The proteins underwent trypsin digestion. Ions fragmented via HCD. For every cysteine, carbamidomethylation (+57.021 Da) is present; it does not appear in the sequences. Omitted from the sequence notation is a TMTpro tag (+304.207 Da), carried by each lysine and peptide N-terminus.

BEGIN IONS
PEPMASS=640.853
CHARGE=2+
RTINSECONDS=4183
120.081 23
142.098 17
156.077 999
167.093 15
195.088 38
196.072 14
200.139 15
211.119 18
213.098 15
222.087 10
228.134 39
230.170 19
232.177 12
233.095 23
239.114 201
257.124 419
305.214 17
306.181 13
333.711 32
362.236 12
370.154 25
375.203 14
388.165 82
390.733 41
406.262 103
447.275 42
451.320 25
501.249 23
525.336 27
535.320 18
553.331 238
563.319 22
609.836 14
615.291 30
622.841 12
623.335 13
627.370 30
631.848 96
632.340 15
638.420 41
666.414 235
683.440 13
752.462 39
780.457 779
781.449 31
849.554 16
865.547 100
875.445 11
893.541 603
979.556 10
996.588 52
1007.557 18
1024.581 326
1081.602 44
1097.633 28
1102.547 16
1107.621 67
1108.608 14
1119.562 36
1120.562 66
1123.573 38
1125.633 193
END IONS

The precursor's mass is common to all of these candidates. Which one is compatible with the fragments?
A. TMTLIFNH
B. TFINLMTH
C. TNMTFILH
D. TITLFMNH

Option B. The b and y ions that match come to 4 for A, 13 for B, 4 for C and 4 for D.

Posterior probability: 0.99
Fragment matches: 120.081 [Imm-F]; 156.077 [y1]; 200.139 [internal-IN-CO]; 228.134 [internal-IN]; 233.095 [internal-MT]; 239.114 [y2-H2O]; 257.124 [y2]; 305.214 [whole tag]; 370.154 [y3-H2O]; 375.203 [internal-FIN]; 388.165 [y3]; 406.262 [b1]; 501.249 [y4]; 525.336 [a2]; 535.320 [b2-H2O]; 553.331 [b2]; 615.291 [y5]; 631.848 [p-H2O 2+]; 632.340 [p-NH3 2+]; 638.420 [a3]; 666.414 [b3]; 752.462 [a4]; 780.457 [b4]; 865.547 [a5]; 875.445 [y7]; 893.541 [b5]; 996.588 [a6]; 1007.557 [b6-NH3]; 1024.581 [b6]; 1097.633 [a7]; 1107.621 [b7-H2O]; 1108.608 [b7-NH3]; 1125.633 [b7]